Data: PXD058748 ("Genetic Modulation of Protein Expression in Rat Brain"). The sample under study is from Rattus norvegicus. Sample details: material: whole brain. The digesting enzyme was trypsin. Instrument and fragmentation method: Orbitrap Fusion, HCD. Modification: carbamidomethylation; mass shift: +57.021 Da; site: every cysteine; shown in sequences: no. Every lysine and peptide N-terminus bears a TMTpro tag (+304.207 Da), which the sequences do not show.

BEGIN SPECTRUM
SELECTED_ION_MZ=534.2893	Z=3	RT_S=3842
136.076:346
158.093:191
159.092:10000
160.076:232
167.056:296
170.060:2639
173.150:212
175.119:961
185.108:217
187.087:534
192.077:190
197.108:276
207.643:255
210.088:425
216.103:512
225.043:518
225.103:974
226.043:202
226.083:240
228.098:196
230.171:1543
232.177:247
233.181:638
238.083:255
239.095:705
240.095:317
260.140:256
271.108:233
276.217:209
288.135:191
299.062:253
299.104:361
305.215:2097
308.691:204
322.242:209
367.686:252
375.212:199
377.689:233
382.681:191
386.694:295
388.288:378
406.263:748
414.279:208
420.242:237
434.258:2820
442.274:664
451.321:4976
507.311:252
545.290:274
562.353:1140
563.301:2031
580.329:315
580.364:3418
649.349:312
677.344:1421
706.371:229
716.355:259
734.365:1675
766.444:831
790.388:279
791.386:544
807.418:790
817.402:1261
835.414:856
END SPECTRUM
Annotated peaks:
| m/z | ion |
|---|---|
| 159.092 | Imm-W |
| 451.321 | y(1) |
| 580.364 | y(2) |
| 434.258 | b(1) |
| 305.215 | tag ion |
| 563.301 | b(2) |
| 734.365 | b(4) |
| 677.344 | b(3) |
| 817.402 | b(5)-18 |
| 562.353 | y(2)-18 |
| 835.414 | b(5) |
| 766.444 | y(3) |
| 807.418 | a(5) |
| 406.263 | a(1) |
| 649.349 | a(3) |
| 545.290 | b(2)-18 |
| 716.355 | b(4)-18 |
| 260.140 | int(TW-28) |
| 706.371 | a(4) |
| 375.212 | y(3)-17^2+ |
| 288.135 | int(TW) |
Proposed peptide: EENGTWEK
Estimated probability: 99%
Modified residues: only the fixed ones; Formula: C58[13C]14H111N13[15N]4O23; Theoretical neutral mass: 1599.8390 Da; Matched intensity: 66%; Backbone bonds with an ion: 7 of 7; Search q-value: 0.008; Measured neutral mass: 1599.846 Da; Order not shown by the fragments: none